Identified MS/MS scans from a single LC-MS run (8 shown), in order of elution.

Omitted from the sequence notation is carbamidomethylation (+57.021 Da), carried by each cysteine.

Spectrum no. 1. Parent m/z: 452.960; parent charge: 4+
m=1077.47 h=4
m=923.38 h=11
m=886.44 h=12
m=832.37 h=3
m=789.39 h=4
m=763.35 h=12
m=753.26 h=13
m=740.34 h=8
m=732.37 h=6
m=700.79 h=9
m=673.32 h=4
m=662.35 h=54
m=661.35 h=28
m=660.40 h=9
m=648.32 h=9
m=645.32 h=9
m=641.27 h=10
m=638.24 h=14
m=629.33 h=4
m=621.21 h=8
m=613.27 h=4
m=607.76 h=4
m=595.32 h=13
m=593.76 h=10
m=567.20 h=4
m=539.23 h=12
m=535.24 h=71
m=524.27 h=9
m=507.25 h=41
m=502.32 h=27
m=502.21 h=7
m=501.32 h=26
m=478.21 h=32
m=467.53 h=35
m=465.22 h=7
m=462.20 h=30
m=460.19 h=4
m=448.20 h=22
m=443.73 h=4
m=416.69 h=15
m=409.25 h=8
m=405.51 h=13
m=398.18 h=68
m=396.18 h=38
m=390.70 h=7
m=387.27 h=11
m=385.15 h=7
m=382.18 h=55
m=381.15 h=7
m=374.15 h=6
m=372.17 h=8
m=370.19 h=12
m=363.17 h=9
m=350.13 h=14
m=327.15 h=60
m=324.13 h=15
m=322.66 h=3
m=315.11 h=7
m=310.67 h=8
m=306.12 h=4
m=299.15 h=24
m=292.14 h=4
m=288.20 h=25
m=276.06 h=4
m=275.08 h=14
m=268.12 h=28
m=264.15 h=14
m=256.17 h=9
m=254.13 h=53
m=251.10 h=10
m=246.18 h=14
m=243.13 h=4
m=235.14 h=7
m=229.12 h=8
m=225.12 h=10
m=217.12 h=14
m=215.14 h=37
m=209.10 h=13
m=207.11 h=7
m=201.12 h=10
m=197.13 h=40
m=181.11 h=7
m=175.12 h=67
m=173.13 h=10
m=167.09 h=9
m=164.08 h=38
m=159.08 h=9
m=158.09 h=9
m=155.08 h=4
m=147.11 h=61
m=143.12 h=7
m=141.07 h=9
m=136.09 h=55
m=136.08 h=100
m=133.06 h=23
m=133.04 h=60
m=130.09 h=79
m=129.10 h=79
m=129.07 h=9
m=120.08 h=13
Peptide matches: {"(+26.02)-HYAHIDCPGHADYVK": 0.90}
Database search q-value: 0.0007
Stretches of unproven order: none
Explained peaks: 147.11: y1, 246.18: y2, 409.25: y3, 524.27: y4, 732.37: y6, 789.39: y7, 886.44: y8, 443.73: y8 2+, 164.08: b1, 327.15: b2, 398.18: b3, 535.24: b4, 268.12: b4 2+, 648.32: b5, 763.35: b6, 382.18: b6 2+, 923.38: b7, 462.20: b7 2+, 539.23: b9 2+, 607.76: b10 2+, 405.51: b10 3+, 700.79: b12 2+, 467.53: b12 3+, 129.10: y1-H2O, 130.09: y1-NH3, 507.25: y4-NH3, 254.13: y4-NH3 2+, 136.09: a1, 299.15: a2, 370.19: a3, 155.08: int PG, 181.11: int AH-CO, 201.12: int ID-CO, 209.10: int AH, 229.12: int ID, 276.06: int DC, 292.14: int PGH, 315.11: int CPG, 324.13: int HAD, 350.13: int ADY, 372.17: int YAH, 381.15: int GHAD, 478.21: int PGHAD, 641.27: int PGHADY, 133.04: immonium C(cam), 136.08: immonium Y

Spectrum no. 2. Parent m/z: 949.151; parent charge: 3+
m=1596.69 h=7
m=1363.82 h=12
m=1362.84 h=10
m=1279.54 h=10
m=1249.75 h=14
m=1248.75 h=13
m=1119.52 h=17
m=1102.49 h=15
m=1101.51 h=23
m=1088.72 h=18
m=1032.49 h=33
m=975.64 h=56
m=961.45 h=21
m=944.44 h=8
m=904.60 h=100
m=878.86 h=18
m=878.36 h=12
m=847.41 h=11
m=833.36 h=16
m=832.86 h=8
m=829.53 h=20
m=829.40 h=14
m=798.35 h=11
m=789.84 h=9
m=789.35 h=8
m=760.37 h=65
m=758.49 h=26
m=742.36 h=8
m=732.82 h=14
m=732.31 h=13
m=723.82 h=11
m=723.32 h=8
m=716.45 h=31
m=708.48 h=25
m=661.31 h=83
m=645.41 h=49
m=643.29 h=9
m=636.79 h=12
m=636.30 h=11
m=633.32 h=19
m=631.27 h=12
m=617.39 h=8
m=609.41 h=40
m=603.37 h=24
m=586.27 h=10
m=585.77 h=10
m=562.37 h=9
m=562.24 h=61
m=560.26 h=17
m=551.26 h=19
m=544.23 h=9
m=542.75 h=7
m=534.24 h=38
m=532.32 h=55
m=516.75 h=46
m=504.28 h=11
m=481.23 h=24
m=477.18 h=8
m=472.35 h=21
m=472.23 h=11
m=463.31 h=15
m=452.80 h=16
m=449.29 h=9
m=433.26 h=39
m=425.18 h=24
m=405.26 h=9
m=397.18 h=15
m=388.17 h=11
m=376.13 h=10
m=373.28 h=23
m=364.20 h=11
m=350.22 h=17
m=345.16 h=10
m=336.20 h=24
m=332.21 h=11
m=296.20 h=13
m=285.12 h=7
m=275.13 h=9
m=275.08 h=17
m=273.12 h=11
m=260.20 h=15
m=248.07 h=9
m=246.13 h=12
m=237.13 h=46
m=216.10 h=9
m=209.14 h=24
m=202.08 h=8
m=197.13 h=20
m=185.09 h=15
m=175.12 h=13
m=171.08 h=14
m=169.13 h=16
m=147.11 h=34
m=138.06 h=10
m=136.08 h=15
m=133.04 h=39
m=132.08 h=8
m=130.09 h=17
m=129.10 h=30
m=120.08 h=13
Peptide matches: {"ASEHHVVSNASCTTNCLAPVVHVLLK selected as M+2": 0.99}
Molecular formula: C121H199N37O38S2
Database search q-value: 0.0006
Stretches of unproven order: A1-H4, T13-N15, P19-V20
Explained peaks: 147.11: y1, 260.20: y2, 373.28: y3, 472.35: y4, 609.41: y5, 708.48: y6, 904.60: y8, 452.80: y8 2+, 975.64: y9, 1088.72: y10, 1248.75: y11, 425.18: b4, 562.24: b5, 661.31: b6, 760.37: b7, 847.41: b8, 961.45: b9, 481.23: b9 2+, 1032.49: b10, 516.75: b10 2+, 1119.52: b11, 560.26: b11 2+, 1279.54: b12, 798.35: b15 2+, 878.36: b16 2+, 129.10: y1-H2O, 130.09: y1-NH3, 544.23: b5-H2O, 643.29: b6-H2O, 742.36: b7-H2O, 829.40: b8-H2O, 472.23: b9-H2O 2+, 1101.51: b11-H2O, 1102.49: b11-NH3, 551.26: b11-H2O 2+, 631.27: b12-H2O 2+, 732.82: b14-NH3 2+, 789.35: b15-H2O 2+, 397.18: a4, 534.24: a5, 169.13: int PV-CO, 197.13: int PV, 202.08: int SN, 209.14: int HV-CO, 216.10: int TN, 237.13: int HV, 248.07: int SC, 273.12: int SNA, 275.08: int NC, 275.13: int HH, 296.20: int PVV, 336.20: int HVV, 345.16: int CLA, 350.22: int HVL, 376.13: int TNC, 388.17: int NCL, 433.26: int PVVH, 449.29: int VHVL, 477.18: int CTTN, 532.32: int PVVHV, 645.41: int PVVHVL, 133.04: immonium C(cam), 789.84: b15-H2O 2+ M+1, 878.86: b16 2+ M+1, 1249.75: y11 M+1

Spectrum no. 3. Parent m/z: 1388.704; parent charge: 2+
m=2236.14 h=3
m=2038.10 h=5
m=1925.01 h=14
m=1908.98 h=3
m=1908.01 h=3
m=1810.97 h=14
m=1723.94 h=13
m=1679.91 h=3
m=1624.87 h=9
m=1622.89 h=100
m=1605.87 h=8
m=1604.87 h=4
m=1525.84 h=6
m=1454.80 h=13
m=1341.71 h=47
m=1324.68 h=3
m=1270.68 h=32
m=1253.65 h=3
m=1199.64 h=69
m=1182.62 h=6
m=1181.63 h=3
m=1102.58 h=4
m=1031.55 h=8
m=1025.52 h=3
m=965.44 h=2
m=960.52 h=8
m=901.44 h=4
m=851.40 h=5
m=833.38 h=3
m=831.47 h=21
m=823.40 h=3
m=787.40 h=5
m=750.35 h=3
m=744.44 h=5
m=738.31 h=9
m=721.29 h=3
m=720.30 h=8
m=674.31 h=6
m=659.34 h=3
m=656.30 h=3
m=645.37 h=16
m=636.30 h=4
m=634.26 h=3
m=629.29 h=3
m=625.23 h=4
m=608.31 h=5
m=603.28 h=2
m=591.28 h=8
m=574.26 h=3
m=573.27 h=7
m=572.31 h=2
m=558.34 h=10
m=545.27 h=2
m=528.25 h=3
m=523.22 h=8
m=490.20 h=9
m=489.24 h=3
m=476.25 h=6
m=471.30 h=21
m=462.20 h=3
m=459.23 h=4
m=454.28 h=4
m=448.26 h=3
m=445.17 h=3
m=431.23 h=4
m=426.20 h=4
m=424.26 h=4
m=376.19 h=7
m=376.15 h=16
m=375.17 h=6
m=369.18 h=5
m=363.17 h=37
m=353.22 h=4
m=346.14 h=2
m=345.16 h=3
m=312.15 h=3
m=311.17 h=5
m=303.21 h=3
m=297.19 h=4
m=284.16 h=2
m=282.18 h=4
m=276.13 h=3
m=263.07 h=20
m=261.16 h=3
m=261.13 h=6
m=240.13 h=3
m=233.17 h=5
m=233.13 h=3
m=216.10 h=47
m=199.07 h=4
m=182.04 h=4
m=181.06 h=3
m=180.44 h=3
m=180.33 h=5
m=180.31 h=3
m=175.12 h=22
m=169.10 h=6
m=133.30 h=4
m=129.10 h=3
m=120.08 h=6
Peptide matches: {"SQFIDM(+15.99)LNSTPAIAAPAAESVSSPAKR selected as M+1": 0.99}
Molecular formula: C119H195N33O41S
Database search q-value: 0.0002
Stretches of unproven order: S1-Q2, P24-A25
Explained peaks: 175.12: y1, 303.21: y2, 471.30: y4, 558.34: y5, 645.37: y6, 744.44: y7, 831.47: y8, 960.52: y9, 1031.55: y10, 1102.58: y11, 1199.64: y12, 1270.68: y13, 1341.71: y14, 1454.80: y15, 1525.84: y16, 1622.89: y17, 1723.94: y18, 1810.97: y19, 1925.01: y20, 2038.10: y21, 216.10: b2, 363.17: b3, 476.25: b4, 591.28: b5, 738.31: b6, 851.40: b7, 965.44: b8, 454.28: y4-NH3, 1181.63: y12-H2O, 1182.62: y12-NH3, 1253.65: y13-NH3, 1324.68: y14-NH3, 1604.87: y17-H2O, 1605.87: y17-NH3, 199.07: b2-NH3, 345.16: b3-H2O, 346.14: b3-NH3, 459.23: b4-NH3, 573.27: b5-H2O, 674.31: b6-CH4SO, 720.30: b6-H2O, 721.29: b6-NH3, 787.40: b7-CH4SO, 901.44: b8-CH4SO, 448.26: a4, 823.40: a7, 169.10: int PA, 233.13: int M(+15.99)L-CO, 233.17: int FI-CO, 240.13: int AAP, 261.13: int M(+15.99)L, 261.16: int FI, 263.07: int DM(+15.99), 276.13: int QF, 282.18: int PAI, 297.19: int PAK, 311.17: int AAPA, 353.22: int PAIA, 369.18: int PAAE, 375.17: int M(+15.99)LN, 376.15: int IDM(+15.99), 376.19: int FID, 424.26: int PAIAA, 462.20: int M(+15.99)LNS, 489.24: int IDM(+15.99)L, 490.20: int DM(+15.99)LN, 523.22: int FIDM(+15.99), 120.08: immonium F

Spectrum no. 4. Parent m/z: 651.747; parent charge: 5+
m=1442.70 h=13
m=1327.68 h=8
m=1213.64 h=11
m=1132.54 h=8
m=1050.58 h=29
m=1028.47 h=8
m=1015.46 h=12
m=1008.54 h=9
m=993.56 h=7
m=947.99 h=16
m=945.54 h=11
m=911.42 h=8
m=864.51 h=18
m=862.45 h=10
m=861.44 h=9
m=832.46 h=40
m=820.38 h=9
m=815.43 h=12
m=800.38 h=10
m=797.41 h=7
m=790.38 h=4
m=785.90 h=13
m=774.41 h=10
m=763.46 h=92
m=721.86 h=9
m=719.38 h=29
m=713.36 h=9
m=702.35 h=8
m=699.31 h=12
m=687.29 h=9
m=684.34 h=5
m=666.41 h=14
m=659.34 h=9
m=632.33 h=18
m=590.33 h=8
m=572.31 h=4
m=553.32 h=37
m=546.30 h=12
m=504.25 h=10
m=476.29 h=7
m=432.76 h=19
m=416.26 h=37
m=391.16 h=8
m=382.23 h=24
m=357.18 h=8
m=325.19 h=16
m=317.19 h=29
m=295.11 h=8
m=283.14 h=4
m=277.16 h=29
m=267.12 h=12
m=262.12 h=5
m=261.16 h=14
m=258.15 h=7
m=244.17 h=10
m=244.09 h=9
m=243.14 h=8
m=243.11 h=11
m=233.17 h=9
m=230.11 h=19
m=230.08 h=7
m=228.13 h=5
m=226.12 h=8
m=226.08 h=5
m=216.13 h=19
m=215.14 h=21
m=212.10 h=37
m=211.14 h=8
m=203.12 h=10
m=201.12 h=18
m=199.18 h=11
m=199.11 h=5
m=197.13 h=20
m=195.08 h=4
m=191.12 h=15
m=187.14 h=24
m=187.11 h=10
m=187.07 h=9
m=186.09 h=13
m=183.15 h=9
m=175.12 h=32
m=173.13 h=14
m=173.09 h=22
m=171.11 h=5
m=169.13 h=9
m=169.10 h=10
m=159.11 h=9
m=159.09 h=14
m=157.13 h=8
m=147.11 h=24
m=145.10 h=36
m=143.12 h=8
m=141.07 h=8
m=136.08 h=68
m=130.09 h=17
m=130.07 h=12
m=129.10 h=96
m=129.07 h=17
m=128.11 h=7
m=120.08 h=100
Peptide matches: {"SKLFNELITAGANPNLKDNYGETPLHVAAR selected as M+1": 0.95}
Molecular formula: C144H229N41O45
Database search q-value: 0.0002
Stretches of unproven order: S1-K2, L3-F4, T9-N13, P14-K17
Explained peaks: 175.12: y1, 317.19: y3, 416.26: y4, 553.32: y5, 277.16: y5 2+, 666.41: y6, 763.46: y7, 382.23: y7 2+, 864.51: y8, 432.76: y8 2+, 993.56: y9, 1050.58: y10, 1213.64: y11, 1327.68: y12, 1442.70: y13, 721.86: y13 2+, 947.99: y17 2+, 632.33: y17 3+, 216.13: b2, 476.29: b4, 590.33: b5, 719.38: b6, 832.46: b7, 945.54: b8, 797.41: b22 3+, 199.11: b2-NH3, 702.35: b6-NH3, 815.43: b7-NH3, 129.07: int AG, 143.12: int VA-CO, 145.10: int TA-CO, 171.11: int VA, 173.09: int TA, 183.15: int PL-CO, 186.09: int AN, 187.07: int GE, 187.14: int IT-CO, 197.13: int IT-H2O, 211.14: int PL, 212.10: int NP, 215.14: int IT, 226.08: int NE-H2O, 228.13: int NL, 230.08: int DN, 230.11: int TAG, 243.11: int GAN, 243.14: int EL, 244.09: int NE, 262.12: int FN, 283.14: int ANP, 325.19: int PNL, 357.18: int NEL, 391.16: int FNE, 504.25: int LFNE, 120.08: immonium F, 136.08: immonium Y

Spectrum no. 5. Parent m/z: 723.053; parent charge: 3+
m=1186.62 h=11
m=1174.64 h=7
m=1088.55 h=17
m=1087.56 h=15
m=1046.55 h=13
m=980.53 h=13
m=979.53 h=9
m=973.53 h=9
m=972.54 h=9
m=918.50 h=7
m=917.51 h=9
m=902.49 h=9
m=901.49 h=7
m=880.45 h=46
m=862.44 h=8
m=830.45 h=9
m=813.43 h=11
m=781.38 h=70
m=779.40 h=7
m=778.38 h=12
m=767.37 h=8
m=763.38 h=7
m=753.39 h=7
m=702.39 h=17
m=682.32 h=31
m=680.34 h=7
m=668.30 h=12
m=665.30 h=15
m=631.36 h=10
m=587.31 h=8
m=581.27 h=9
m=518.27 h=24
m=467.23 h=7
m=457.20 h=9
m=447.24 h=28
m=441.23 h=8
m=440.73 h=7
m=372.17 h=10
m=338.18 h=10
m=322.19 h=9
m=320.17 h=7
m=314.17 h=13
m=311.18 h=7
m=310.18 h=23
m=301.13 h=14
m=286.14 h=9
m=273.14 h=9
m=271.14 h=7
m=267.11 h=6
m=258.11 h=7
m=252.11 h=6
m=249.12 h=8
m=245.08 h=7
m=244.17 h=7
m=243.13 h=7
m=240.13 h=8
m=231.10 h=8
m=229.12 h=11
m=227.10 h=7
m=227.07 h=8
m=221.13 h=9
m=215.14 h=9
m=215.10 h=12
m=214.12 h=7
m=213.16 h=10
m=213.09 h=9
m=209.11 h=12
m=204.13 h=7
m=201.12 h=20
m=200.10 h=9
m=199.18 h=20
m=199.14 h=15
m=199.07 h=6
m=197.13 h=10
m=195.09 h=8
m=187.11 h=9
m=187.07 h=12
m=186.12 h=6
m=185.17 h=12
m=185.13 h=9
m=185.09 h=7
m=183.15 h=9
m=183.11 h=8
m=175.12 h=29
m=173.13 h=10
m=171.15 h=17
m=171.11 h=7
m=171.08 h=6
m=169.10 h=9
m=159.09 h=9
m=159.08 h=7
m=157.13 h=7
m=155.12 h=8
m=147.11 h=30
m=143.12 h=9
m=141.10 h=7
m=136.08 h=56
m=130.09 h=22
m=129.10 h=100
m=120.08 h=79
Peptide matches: {"LSHESGAVVVVDAAQAIAHYK selected as M+2": 0.99}
Molecular formula: C96H153N27O30
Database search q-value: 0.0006
Stretches of unproven order: L1-S2, S5-A7, D12-A13
Explained peaks: 147.11: y1, 310.18: y2, 447.24: y3, 518.27: y4, 631.36: y5, 702.39: y6, 830.45: y7, 901.49: y8, 1087.56: y10, 1186.62: y11, 201.12: b2, 338.18: b3, 467.23: b4, 682.32: b7, 781.38: b8, 880.45: b9, 440.73: b9 2+, 979.53: b10, 129.10: y1-H2O, 130.09: y1-NH3, 813.43: y7-NH3, 183.11: b2-H2O, 320.17: b3-H2O, 763.38: b8-H2O, 862.44: b9-H2O, 173.13: a2, 753.39: a8, 258.11: int DAA, 271.14: int AAQ, 286.14: int VDA, 314.17: int VVD, 322.19: int IAH, 372.17: int AHY, 136.08: immonium Y, 441.23: b9 2+ M+1, 902.49: y8 M+1, 980.53: b10 M+1, 1088.55: y10 M+1

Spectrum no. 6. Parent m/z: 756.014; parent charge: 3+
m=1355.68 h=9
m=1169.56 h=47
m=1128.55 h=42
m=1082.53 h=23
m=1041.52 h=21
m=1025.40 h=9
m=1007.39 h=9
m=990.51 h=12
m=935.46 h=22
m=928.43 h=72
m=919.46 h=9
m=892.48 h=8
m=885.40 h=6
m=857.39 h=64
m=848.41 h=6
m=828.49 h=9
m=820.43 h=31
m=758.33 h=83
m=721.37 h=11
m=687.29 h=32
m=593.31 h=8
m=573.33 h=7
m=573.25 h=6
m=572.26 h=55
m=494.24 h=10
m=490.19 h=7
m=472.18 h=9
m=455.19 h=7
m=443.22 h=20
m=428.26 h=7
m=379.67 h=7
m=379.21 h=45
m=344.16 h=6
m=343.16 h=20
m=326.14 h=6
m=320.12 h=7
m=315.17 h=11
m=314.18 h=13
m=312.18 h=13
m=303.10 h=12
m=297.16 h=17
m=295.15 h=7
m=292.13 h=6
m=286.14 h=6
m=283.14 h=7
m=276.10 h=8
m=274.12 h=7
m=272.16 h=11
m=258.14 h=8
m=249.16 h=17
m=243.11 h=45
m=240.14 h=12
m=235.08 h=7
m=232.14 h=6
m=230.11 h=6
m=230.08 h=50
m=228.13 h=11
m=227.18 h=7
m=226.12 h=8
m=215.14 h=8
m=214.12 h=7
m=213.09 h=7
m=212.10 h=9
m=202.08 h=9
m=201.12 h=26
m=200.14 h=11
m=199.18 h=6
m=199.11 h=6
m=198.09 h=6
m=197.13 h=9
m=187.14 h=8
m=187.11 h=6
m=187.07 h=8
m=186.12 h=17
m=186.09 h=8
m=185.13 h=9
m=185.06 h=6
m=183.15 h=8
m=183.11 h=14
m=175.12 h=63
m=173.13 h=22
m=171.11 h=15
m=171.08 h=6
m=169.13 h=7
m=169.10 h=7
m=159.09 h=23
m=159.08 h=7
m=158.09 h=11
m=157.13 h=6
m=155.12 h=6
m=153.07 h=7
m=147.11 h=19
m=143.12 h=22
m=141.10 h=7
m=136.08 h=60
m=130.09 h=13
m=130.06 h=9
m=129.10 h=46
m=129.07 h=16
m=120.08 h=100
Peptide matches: {"N(+0.98)GFSM(+15.99)QTGAGGISLAVADEMHR": 0.90}
Molecular formula: C93H148N28O34S2
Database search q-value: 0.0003
Stretches of unproven order: N1-F3, S4-A9
Explained peaks: 175.12: y1, 312.18: y2, 443.22: y3, 572.26: y4, 687.29: y5, 758.33: y6, 379.67: y6 2+, 857.39: y7, 928.43: y8, 1041.52: y9, 1128.55: y10, 1355.68: y13, 320.12: b3, 1025.40: b11, 158.09: y1-NH3, 295.15: y2-NH3, 848.41: y17-NH3 2+, 303.10: b3-NH3, 1007.39: b11-H2O, 292.13: a3, 186.09: int GAG, 228.13: int GGI, 240.14: int GIS-H2O, 243.11: int GAGG, 258.14: int GIS, 272.16: int SLA, 286.14: int VAD, 315.17: int GGIS, 120.08: immonium F

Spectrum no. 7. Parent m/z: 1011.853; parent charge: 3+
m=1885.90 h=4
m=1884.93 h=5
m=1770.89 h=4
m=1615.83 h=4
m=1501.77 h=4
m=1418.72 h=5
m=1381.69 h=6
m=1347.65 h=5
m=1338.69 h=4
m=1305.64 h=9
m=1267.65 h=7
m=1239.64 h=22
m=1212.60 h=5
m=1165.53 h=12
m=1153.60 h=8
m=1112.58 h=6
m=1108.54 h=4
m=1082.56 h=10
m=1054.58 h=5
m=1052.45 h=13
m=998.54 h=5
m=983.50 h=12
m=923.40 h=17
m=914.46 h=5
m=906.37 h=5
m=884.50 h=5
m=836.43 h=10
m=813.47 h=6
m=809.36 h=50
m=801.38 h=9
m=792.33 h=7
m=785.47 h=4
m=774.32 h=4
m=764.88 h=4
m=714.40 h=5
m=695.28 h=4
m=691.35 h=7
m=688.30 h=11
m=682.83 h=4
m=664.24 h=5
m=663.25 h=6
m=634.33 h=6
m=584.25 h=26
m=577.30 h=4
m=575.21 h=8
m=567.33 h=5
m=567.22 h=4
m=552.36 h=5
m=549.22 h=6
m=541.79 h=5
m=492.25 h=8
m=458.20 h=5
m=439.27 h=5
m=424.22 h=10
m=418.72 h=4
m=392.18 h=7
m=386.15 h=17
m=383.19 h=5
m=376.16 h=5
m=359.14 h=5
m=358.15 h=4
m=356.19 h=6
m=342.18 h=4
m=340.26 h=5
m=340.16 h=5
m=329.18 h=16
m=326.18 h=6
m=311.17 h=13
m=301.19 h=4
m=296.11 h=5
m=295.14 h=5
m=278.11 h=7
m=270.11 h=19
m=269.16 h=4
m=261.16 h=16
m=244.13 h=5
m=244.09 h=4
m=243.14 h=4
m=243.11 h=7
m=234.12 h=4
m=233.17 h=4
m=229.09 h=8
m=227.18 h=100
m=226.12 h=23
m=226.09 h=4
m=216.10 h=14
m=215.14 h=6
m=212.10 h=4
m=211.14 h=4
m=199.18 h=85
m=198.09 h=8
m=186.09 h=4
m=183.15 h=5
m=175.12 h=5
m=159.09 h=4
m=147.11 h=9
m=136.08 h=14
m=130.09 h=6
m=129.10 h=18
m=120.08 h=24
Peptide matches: {"ILLPGDPLRAEFVANNFLENPQCYNK selected as M+1": 0.90}
Molecular formula: C137H210N36O40S
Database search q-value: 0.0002
Stretches of unproven order: P4-D6, P7-F17, P21-Q22
Explained peaks: 147.11: y1, 261.16: y2, 424.22: y3, 584.25: y4, 809.36: y6, 923.40: y7, 1052.45: y8, 1165.53: y9, 1212.60: y20 2+, 227.18: b2, 340.26: b3, 1112.58: b20 2+, 129.10: y1-H2O, 130.09: y1-NH3, 244.13: y2-NH3, 567.22: y4-NH3, 695.28: y5-NH3, 792.33: y6-NH3, 906.37: y7-NH3, 199.18: a2, 183.15: int LP-CO, 186.09: int AN, 211.14: int LP, 212.10: int NP, 215.14: int LE-CO, 216.10: int EN-CO, 226.12: int PQ, 229.09: int NN, 243.14: int LE, 244.09: int EN, 270.11: int PGD, 278.11: int YN, 340.16: int NPQ, 376.16: int NNF, 383.19: int LPGD, 386.15: int PQC, 549.22: int PQCY, 567.33: int PLRAE, 663.25: int PQCYN, 714.40: int PLRAEF, 120.08: immonium F, 136.08: immonium Y

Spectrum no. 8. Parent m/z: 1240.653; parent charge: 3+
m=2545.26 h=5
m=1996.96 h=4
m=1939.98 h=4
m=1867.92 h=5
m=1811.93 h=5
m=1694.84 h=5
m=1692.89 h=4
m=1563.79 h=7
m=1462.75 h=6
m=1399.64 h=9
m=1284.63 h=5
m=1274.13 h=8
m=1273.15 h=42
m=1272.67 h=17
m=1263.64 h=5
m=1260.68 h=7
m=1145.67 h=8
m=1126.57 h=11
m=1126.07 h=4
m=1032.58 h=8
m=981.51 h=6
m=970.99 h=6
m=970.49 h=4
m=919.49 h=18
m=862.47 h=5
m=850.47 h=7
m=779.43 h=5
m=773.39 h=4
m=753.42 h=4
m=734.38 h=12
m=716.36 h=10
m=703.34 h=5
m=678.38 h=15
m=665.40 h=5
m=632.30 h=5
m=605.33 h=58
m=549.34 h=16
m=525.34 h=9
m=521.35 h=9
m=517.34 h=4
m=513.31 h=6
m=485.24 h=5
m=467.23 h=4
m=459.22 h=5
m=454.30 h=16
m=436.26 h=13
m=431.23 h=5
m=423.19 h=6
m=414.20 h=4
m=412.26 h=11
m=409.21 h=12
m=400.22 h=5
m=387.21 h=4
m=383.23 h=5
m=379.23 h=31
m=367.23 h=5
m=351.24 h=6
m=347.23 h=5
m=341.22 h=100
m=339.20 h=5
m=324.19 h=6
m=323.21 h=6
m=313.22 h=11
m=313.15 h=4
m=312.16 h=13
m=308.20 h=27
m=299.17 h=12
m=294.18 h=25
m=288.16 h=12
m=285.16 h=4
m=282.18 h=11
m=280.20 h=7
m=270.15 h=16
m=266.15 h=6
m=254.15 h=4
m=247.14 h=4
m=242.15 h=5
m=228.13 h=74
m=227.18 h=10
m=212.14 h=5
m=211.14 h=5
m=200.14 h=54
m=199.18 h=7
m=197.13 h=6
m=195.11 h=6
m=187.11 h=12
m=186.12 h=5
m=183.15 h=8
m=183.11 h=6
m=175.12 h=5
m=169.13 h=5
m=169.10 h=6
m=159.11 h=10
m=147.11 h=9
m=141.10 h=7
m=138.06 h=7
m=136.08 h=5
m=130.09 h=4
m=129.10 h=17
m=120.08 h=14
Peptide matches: {"NLIIATGSSVFAPPIAGIETAMTSDDILGKEPVDFK selected as M+2": 0.99}
Molecular formula: C167H269N39O54S
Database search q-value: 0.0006
Stretches of unproven order: N1-L2, T6-A12, P13-A21, S24-D25, P32-V33
Explained peaks: 147.11: y1, 294.18: y2, 409.21: y3, 605.33: y5, 734.38: y6, 862.47: y7, 919.49: y8, 1032.58: y9, 1145.67: y10, 1260.68: y11, 1462.75: y13, 1563.79: y14, 1694.84: y15, 1272.67: y24 2+, 228.13: b2, 341.22: b3, 454.30: b4, 525.34: b5, 129.10: y1-H2O, 130.09: y1-NH3, 716.36: y6-H2O, 773.39: y14-H2O 2+, 1263.64: y24-H2O 2+, 323.21: b3-H2O, 324.19: b3-NH3, 665.40: b7-H2O, 753.42: b8-NH3, 200.14: a2, 313.22: a3, 141.10: int AP-CO, 159.11: int SV-CO, 169.10: int AP, 169.13: int PV-CO, 183.15: int PI-CO, 186.12: int GK, 187.11: int SV, 195.11: int PP, 197.13: int PV, 199.18: int LI-CO, 211.14: int PI, 227.18: int LI, 242.15: int IAG, 247.14: int VF, 266.15: int APP, 282.18: int PIA, 308.20: int PPI, 312.16: int PVD, 339.20: int PIAG, 379.23: int APPI, 436.26: int PPIAG, 459.22: int PVDF, 549.34: int PPIAGI, 120.08: immonium F

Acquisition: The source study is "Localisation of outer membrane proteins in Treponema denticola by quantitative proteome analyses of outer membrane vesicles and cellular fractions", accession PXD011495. The analysed material came from Treponema denticola ATCC 35405. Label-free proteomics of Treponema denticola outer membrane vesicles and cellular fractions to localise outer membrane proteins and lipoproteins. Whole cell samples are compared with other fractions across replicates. Sample conditions: strain: ATCC 35405. Digest: trypsin. Acquisition details: instrument Q Exactive, fragmentation HCD.